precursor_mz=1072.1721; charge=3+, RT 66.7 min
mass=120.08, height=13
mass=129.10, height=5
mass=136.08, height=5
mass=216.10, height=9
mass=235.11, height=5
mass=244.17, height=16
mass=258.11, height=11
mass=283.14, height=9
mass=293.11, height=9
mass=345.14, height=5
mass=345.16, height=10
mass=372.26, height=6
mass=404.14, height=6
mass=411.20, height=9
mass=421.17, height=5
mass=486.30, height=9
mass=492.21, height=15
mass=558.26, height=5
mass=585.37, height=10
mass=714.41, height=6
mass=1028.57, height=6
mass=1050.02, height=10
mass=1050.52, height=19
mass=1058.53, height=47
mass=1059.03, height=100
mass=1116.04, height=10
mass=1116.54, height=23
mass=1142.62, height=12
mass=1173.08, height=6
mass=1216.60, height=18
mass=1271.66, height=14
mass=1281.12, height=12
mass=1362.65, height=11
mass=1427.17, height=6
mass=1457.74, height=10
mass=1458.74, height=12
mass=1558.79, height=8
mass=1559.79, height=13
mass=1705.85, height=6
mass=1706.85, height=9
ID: FSQEYESIDPGQQFTWENSNLEVNKPK
Confidence in the match: near certain, 99%
Theoretical neutral mass: 3213.4891 Da
Precursor mass error: +1.7 ppm
Bond coverage: 15 of 26
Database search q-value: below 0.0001
Order not fixed by the main ion series: F1-S2, Q3-E4, Y5-I8, P10-Q13, S19-L21, P26-K27
Interpreted peaks:
ion	m/z
imm(F)	120.08
y1-H2O	129.10
imm(Y)	136.08
SQ internal	216.10
b2	235.11
y2	244.17
QE internal	258.11
PGQ internal	283.14
EY internal	293.11
SQE internal	345.14
b3-H2O	345.16
y3	372.26
PGQQ internal	411.20
QEY internal	421.17
y4	486.30
b4	492.21
PGQQF internal	558.26
y5	585.37
y6	714.41
y9	1028.57
y18-NH3++	1050.02
y18-NH3++ M+1	1050.52
y18++	1058.53
y18++ M+1	1059.03
y19++	1116.04
y19++ M+1	1116.54
y10	1142.62
y11	1271.66
y12	1457.74
y12 M+1	1458.74
y13	1558.79
y13 M+1	1559.79
y14	1705.85
y14 M+1	1706.85

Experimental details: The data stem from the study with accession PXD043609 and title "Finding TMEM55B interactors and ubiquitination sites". Source species: Homo sapiens. Recorded for this sample: strain: U2OS; material: cells; genotype: overexpression of TMEM55B-GFP; extract: GFP immunoprecipitation, gel bands. Protease used: trypsin. Instrument: Orbitrap Fusion Lumos, HCD.